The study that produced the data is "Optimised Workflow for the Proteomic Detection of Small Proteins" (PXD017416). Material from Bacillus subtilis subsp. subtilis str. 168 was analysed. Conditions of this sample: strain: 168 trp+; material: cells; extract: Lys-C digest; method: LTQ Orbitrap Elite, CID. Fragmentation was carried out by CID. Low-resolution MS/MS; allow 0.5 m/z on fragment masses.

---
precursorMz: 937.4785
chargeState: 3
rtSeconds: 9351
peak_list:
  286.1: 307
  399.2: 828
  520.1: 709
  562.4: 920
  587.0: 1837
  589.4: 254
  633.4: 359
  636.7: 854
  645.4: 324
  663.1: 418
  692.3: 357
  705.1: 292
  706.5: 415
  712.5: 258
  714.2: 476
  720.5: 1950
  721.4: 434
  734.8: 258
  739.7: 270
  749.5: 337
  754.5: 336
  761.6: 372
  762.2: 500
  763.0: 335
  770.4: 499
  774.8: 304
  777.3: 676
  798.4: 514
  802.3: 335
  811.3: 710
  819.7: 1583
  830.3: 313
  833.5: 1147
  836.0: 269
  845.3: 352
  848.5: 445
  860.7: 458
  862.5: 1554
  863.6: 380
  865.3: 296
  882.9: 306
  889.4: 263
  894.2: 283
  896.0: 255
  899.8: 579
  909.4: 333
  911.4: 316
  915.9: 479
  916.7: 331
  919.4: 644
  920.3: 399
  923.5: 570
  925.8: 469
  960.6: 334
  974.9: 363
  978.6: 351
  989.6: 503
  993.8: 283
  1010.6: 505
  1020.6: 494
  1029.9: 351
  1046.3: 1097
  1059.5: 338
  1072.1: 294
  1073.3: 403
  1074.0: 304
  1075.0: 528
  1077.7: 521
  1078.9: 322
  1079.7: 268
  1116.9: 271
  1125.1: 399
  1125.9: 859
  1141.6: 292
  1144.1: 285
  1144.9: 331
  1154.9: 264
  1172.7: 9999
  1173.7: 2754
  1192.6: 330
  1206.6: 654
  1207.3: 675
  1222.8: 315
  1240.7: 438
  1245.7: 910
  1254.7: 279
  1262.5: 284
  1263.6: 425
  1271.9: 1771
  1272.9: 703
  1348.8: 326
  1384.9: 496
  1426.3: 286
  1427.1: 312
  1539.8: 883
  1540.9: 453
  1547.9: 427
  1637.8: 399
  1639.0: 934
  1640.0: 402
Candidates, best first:
1) (+43.01)-AGNLYTQAASATAYLVPEILSIEEDK 85%
2) other 15%
Calculated monoisotopic mass: 2809.4022 Da
Precursor mass error: +4.1 ppm
Backbone bonds with an ion: 15 of 25
Protein match: Oligopeptidase PepF (pepF, O31605)
Observed mass: 2809.414 Da
Residues the ladder does not order: G2-N3, T6-A8, A9-S10, P17-I19, I22-K26
Fragment assignments: y5 = 633.4, y6 = 720.5, y7 = 833.5, y10 = 1172.7, y10²⁺ = 587.0, y11 = 1271.9, y11²⁺ = 636.7, y12 = 1384.9, y13 = 1547.9, y15²⁺ = 860.7, y21²⁺ = 1125.1, y25²⁺ = 1348.8, b3 = 286.1, b4 = 399.2, b5 = 562.4, b8 = 862.5, b10 = 1020.6, b12 = 1192.6, b15 = 1539.8, b16 = 1639.0, b16²⁺ = 819.7, b19²⁺ = 989.6, b20²⁺ = 1046.3, b6-H2O = 645.4, b13-H2O = 1245.7, y6 M+1 = 721.4, b8 M+1 = 863.6, y10 M+1 = 1173.7, y11 M+1 = 1272.9, b15 M+1 = 1540.9, b16 M+1 = 1640.0